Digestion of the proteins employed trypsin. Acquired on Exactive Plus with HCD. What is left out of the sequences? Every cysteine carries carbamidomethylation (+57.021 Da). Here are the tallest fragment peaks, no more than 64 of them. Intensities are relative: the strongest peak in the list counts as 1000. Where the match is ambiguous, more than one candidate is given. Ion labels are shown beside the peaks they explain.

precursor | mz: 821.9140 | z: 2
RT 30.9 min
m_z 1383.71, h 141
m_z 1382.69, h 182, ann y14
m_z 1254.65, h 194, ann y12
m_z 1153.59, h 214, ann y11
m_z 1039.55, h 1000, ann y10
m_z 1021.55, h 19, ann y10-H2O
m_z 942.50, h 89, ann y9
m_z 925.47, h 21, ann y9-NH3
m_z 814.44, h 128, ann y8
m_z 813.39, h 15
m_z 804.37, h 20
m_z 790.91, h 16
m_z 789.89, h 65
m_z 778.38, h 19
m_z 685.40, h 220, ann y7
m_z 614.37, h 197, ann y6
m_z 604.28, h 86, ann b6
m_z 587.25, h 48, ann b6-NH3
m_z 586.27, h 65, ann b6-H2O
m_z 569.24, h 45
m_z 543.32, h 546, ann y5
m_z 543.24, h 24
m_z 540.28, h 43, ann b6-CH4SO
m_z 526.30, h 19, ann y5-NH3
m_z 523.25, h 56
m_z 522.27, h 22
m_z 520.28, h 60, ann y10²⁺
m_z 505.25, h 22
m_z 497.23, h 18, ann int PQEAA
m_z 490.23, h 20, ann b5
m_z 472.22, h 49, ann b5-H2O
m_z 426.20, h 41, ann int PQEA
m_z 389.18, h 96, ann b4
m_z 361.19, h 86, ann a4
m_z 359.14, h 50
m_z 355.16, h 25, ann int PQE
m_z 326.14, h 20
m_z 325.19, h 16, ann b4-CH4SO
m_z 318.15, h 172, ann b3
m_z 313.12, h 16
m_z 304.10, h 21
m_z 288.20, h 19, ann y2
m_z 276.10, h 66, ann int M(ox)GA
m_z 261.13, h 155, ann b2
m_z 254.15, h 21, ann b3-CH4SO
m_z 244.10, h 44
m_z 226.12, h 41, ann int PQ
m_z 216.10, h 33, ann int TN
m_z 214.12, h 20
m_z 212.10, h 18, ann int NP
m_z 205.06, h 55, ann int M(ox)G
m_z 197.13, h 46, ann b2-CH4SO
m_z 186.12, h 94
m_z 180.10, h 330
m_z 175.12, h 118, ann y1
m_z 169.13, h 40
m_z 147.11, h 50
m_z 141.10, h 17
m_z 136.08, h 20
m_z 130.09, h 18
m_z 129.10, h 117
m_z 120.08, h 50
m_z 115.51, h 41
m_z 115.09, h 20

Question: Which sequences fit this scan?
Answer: LM(ox)GATNPQEAAPGTIR
Posterior probability: 0.99

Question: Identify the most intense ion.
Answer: Identity of m/z 1039.55: y10 - the last 10 residues (PQEAAPGTIR), charge 1+.

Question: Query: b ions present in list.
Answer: b2, b3, b4, b5 and b6.

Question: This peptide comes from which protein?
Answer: Nucleoside diphosphate kinase (ndk, Q2RM94), residues 89 to 104 (shared; other genes: 1).